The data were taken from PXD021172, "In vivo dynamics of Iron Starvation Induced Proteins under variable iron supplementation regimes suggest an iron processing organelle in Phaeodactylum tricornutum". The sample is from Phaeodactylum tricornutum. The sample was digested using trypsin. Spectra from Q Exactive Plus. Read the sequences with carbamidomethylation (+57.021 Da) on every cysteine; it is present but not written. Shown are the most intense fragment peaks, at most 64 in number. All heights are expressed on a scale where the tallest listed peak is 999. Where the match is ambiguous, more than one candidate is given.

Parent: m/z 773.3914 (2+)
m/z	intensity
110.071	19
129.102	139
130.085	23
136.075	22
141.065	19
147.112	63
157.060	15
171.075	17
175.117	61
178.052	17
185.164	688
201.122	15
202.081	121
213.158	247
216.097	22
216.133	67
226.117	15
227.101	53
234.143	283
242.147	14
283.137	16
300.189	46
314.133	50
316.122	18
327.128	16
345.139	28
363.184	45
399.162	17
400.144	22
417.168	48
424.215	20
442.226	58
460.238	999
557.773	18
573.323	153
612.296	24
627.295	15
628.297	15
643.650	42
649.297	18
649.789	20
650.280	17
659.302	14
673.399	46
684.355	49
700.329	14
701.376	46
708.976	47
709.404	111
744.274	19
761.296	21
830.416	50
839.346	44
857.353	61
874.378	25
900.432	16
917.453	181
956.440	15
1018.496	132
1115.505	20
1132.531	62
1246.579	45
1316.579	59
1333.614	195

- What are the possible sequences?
  1. VISNNTSEQLPESK	confident, 99%

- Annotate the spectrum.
  129.10 y1-H2O+ | 130.09 y1-NH3+ | 147.11 y1+ | 185.16 a2+ | 201.12 IS internal | 202.08 SN internal | 213.16 b2+ | 216.10 NT internal | 216.13 y2-H2O+ | 227.10 PE internal | 234.14 y2+ | 242.15 QL internal | 300.19 b3+ | 314.13 PES internal | 316.12 SNN internal | 327.13 SEQ-H2O internal | 345.14 SEQ internal | 363.18 y3+ | 417.17 SNNT internal | 442.23 y4-H2O+ | 460.24 y4+ | 557.77 y10-H2O++ | 573.32 y5+ | 612.30 b6-NH3+ | 684.36 y6-NH3+ | 701.38 y6+ | 830.42 y7+ | 900.43 y8-NH3+ | 917.45 y8+ | 1018.50 y9+ | 1115.51 y10-NH3+ | 1132.53 y10+ | 1246.58 y11+ | 1316.58 y12-NH3+ | 1333.61 y12+

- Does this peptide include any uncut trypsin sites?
  None.

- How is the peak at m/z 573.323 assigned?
  Peak m/z 573.323 -> y5+: the last 5 residues (LPESK), charge 1+.